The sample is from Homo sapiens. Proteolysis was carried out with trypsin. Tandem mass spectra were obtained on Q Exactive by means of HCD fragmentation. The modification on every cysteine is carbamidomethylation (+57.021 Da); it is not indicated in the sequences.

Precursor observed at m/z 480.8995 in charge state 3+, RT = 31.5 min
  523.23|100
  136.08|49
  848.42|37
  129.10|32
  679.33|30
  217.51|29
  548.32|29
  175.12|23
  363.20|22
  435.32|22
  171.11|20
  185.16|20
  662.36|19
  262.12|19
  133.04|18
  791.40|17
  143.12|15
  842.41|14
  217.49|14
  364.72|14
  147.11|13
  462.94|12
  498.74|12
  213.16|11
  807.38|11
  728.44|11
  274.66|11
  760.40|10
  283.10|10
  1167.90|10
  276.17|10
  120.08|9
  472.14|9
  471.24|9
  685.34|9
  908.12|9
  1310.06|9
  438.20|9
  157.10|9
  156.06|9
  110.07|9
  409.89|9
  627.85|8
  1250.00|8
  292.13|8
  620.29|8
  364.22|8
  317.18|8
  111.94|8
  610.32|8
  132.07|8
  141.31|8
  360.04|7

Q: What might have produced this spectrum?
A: VLEEYGAGVCSTR - high, 99%

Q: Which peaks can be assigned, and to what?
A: 175.12 (y1), 276.17 (y2), 363.20 (y3), 523.23 (y4), 262.12 (y4++), 679.33 (y6), 807.38 (y8), 213.16 (b2), 471.24 (b4), 185.16 (a2), 292.13 (int YGA), 133.04 (Imm-C(cam)), 136.08 (Imm-Y)

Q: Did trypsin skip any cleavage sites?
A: There are none.